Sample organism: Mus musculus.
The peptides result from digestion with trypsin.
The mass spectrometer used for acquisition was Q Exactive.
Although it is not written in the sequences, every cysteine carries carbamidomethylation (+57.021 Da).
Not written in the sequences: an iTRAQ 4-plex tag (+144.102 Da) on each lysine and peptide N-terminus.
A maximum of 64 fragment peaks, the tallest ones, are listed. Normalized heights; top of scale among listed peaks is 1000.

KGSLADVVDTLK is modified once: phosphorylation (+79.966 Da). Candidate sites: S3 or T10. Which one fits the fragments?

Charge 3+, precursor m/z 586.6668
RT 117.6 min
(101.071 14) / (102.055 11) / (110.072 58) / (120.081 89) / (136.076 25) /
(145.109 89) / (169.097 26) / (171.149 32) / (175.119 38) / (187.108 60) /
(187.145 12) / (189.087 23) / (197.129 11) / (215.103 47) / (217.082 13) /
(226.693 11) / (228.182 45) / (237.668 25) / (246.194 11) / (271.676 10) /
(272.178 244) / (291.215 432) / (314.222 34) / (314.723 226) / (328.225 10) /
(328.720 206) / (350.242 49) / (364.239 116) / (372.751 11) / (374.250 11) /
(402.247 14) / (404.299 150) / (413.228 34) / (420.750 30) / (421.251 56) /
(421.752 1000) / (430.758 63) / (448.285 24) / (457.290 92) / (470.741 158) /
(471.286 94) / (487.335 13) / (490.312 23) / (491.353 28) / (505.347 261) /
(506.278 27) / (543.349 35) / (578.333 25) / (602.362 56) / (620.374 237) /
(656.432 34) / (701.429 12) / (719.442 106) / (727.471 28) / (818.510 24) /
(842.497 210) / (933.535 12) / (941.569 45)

Modification site S3, peptide KGS(ph)LADVVDTLK. b6(2+) at 470.741, y3 at 505.347 and y4 at 620.374: consistent with S3, not with T10.

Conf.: 0.99
Assignments: 145.109 intact tag | 187.108 internal-DV-CO | 189.087 internal-DT-CO | 215.103 internal-DV | 217.082 internal-DT | 237.668 b2(2+) | 272.178 b3-H3PO4(2+) | 291.215 y1 | 328.720 b4-H3PO4(2+) | 364.239 b5-H3PO4(2+) | 404.299 y2 | 413.228 b5(2+) | 421.752 b6-H3PO4(2+) | 470.741 b6(2+) | 471.286 b7-H3PO4(2+) | 487.335 y3-H2O | 505.347 y3 | 543.349 b3-H3PO4 | 578.333 b9-H3PO4(2+) | 602.362 y4-H2O | 620.374 y4 | 656.432 b4-H3PO4 | 701.429 y5-H2O | 719.442 y5 | 727.471 b5-H3PO4 | 818.510 y6 | 842.497 b6-H3PO4 | 933.535 y7 | 941.569 b7-H3PO4